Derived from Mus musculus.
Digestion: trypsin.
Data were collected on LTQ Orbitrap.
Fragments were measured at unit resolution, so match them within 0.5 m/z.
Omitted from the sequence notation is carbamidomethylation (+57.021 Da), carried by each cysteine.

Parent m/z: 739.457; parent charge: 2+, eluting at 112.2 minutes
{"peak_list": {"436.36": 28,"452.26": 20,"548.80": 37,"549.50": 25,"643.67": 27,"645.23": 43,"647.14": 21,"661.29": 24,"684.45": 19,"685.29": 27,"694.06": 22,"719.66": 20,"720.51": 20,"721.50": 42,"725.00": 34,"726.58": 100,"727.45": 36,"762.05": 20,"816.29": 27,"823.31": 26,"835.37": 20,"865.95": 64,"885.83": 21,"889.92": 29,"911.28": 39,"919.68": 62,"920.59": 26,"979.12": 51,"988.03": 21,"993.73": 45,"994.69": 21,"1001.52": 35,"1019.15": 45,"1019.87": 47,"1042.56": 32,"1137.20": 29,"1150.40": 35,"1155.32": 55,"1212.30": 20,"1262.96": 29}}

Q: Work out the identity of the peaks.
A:
436.36	y4
549.50	y5
816.29	b7
911.28	b8-H2O
1042.56	b9
1150.40	y10
1155.32	b10

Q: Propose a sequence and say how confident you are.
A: LTLMEEVLLLGLK[Label:13C(6)]
Confidence in the match: very strong

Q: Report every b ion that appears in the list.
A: b7, b9 and b10.

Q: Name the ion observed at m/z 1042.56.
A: Ion b9 is the peak at m/z 1042.56: the first 9 residues (LTLMEEVLL), charge 1+.

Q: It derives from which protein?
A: Golgi phosphoprotein 3-like (Golph3l, Q8R088), residues 46 to 58; it is shared, with other genes numbering 1.